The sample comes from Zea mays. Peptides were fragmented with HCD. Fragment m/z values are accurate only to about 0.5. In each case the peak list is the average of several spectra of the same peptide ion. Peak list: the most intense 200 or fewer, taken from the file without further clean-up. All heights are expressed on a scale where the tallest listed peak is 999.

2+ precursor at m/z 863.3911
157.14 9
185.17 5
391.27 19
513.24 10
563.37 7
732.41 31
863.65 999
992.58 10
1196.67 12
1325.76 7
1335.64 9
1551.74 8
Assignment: RDEEMAPYITESER (confidence 0.90)
Mods: none
Elemental formula: C71H112N20O28S
Theoretical neutral mass: 1724.7676 Da
Bond coverage: 6 of 13
Fragment annotation: {"157.14": "y1-H2O", "391.27": "y3", "513.24": "b4-NH3", "732.41": "b6", "992.58": "b8", "1196.67": "y10", "1325.76": "y11", "1335.64": "b11", "1551.74": "b13"}